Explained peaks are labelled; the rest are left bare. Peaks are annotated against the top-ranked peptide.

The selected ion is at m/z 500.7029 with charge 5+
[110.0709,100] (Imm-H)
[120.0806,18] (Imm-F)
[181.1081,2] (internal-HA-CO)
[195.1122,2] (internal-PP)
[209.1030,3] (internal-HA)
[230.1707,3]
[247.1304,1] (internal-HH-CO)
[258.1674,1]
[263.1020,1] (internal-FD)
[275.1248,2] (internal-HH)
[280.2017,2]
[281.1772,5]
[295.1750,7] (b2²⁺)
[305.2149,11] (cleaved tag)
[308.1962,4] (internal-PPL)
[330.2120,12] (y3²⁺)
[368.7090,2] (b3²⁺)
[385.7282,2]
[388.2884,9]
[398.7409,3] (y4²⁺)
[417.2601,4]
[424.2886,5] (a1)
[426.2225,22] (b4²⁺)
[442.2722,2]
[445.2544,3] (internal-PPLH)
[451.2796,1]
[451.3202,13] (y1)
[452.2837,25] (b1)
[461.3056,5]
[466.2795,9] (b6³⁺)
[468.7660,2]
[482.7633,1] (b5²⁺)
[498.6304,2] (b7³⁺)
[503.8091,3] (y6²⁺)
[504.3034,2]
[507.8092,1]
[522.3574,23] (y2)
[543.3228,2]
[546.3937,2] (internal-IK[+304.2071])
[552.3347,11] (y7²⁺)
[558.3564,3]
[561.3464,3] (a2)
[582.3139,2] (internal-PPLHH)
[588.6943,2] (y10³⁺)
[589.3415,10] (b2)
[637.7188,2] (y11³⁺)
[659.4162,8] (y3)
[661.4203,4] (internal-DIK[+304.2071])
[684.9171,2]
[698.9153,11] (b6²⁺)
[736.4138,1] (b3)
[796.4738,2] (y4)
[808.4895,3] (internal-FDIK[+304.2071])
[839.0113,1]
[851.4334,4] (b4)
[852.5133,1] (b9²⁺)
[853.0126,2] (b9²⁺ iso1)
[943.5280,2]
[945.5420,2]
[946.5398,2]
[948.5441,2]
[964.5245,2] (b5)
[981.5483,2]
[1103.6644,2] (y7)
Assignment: [+304.2071]-FHFDIK[+304.2071]PPLHHAK[+304.2071]
P(correct): 99%
Other candidates: n/a
Modifications: a TMTpro tag on the N-terminus, a TMTpro tag on K6 and a TMTpro tag on K13
Elemental formula: C101[13C]21H186N24[15N]6O25
Calculated mass: 2498.4732 Da
Bond coverage: 11 of 12
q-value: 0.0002

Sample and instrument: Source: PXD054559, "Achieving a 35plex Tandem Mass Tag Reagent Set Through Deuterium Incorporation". In terms of species, the sample is from Homo sapiens. Experimental condition: material: cells. The digestion used trypsin. Tandem mass spectra were obtained by HCD.